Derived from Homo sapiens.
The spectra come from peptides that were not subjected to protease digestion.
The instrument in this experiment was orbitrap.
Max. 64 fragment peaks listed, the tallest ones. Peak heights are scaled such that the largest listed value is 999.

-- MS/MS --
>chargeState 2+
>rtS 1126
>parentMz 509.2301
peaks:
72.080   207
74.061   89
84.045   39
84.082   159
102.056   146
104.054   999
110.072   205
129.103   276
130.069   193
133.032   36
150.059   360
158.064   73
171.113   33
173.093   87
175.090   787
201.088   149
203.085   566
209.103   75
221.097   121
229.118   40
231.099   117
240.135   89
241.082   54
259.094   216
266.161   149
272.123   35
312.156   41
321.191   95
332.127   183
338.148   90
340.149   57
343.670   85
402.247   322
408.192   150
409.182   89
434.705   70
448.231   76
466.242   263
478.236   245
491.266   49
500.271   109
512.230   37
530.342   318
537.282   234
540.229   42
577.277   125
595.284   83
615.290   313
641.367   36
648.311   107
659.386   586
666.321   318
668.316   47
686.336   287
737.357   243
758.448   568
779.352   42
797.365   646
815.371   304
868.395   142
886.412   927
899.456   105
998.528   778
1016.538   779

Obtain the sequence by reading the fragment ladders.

The precursor m/z of 509.2301 at charge 2+ translates to a neutral mass of 1016.446 Da.

Stepping through the y ions from the C-terminus, beginning from water plus a proton (19.018):
y1 150.059: +131.041 = M
y2 221.097: +71.038 = A
y4 478.236: +257.139 = a gap (could be E + K, or R + T, in either order)
y5 615.290: +137.054 = H
y6 686.336: +71.046 = A
y7 815.371: +129.035 = E
y8 886.412: +71.041 = A
The whole peptide (MH+) lies 131.04 above the last y ion, matching M

b ions, from the N-terminus, starting at a proton (1.007):
b2 203.085: +202.078 = a gap (could be A + M, or C + V, or D + S, or T + T, in either order)
b3 332.127: +129.042 = E
b5 540.229: +208.102 = a gap (could be A + H, in either order)
b6 668.316: +128.087 = K
b7 797.365: +129.049 = E
b8 868.395: +71.030 = A
Mass difference, last b ion to MH+ minus H2O: 131.05 = M

Peptide match MAEAHKEAM; calc. mass 1016.442 Da.

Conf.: 0.99
Annotated peaks: immonium E-H2O (84.045), immonium K-NH3 (84.082), immonium E (102.056), immonium M (104.054), immonium H (110.072), y1+ (150.059), internal AE-CO (173.093), a2+ (175.090), internal AE (201.088), b2+ (203.085), internal AH (209.103), y2+ (221.097), internal HK (266.161), internal AEA (272.123), b3+ (332.127), internal EAH (338.148), y6++ (343.670), y7++ (408.192), internal AEAH (409.182), b8++ (434.705), internal EAHK (466.242), y4+ (478.236), a5+ (512.230), b5+ (540.229), y5+ (615.290), b6+ (668.316), y6+ (686.336), b7-H2O+ (779.352), b7+ (797.365), y7+ (815.371), b8+ (868.395), y8+ (886.412)